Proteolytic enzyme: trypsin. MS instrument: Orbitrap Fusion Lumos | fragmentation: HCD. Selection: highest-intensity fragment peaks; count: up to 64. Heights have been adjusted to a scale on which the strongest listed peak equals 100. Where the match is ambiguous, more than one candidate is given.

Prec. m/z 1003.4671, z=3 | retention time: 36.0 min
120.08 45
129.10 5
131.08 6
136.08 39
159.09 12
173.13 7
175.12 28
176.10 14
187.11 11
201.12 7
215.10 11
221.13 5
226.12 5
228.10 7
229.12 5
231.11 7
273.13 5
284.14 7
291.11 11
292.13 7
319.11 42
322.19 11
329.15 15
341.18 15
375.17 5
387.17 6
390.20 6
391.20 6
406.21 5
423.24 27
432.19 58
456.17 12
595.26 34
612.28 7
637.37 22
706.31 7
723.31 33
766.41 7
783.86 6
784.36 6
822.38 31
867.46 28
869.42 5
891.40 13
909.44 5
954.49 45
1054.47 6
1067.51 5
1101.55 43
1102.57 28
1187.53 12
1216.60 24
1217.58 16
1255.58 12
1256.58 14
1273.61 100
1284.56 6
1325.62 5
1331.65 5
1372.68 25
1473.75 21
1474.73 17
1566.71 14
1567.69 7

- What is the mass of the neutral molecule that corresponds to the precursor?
  Evaluating 3 × (m/z − 1.00728) gives 3007.379 Da.

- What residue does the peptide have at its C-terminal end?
  That is arginine (R).

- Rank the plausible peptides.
  1) [+57.0215]-TC[+57.0215]LYQVSYGDGSFTVGDFSTETLTFR	good

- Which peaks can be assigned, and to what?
  120.08,F immonium
131.08,a1+
136.08,Y immonium
173.13,int(TV-CO)
175.12,y1+
187.11,int(VS)
201.12,int(TV)
291.11,a2+
292.13,int(YQ)
319.11,b2+
322.19,y2+
406.21,y3-NH3+
423.24,y3+
432.19,b3+
595.26,b4+
637.37,y5+
723.31,b5+
766.41,y6+
822.38,b6+
867.46,y7+
891.40,b7-H2O+
954.49,y8+
1054.47,b8-H2O+
1101.55,y9+
1216.60,y10+
1255.58,y11-H2O+
1256.58,y11-NH3+
1273.61,y11+
1372.68,y12+